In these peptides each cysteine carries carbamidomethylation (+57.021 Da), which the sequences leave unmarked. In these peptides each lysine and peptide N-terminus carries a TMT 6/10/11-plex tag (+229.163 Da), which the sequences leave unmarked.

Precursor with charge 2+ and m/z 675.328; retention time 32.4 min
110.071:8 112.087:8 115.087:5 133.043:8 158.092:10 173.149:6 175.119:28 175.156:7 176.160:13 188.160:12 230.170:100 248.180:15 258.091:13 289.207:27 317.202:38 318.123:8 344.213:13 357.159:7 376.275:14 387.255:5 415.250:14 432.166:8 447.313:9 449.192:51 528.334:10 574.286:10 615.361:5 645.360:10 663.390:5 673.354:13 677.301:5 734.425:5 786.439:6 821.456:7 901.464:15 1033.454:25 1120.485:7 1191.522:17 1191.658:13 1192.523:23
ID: SPCVLDNCR, 99%
Modified residues: only the fixed ones; Theoretical neutral mass: 1348.6430 Da; Share of listed intensity explained: 64%; Species: Oreochromis niloticus; Termini: one end was not made by the enzyme; Order not fixed by the main ion series: P2-C3, N7-C8
Identified fragments:
| m/z | ion |
|---|---|
| 112.087 | immonium R-NH3 |
| 133.043 | immonium C(cam) |
| 158.092 | y1-NH3 |
| 175.119 | y1 |
| 230.170 | whole tag |
| 258.091 | internal PC |
| 289.207 | a1 |
| 317.202 | b1 |
| 318.123 | y2-NH3 |
| 357.159 | internal PCV |
| 432.166 | y3-NH3 |
| 449.192 | y3 |
| 574.286 | b3 |
| 645.360 | a4 |
| 673.354 | b4 |
| 677.301 | y5 |
| 786.439 | b5 |
| 901.464 | b6 |
| 1033.454 | y8 |

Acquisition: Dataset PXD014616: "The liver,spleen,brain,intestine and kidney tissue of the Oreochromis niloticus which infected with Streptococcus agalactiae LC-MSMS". The specimen is from Oreochromis niloticus niloticus. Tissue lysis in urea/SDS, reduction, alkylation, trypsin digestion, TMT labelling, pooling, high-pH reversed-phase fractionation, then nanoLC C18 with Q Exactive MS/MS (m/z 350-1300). Sample details: fraction: 10. Proteolysis was carried out with trypsin. For these measurements the instrument was Q Exactive and fragmentation was done by HCD.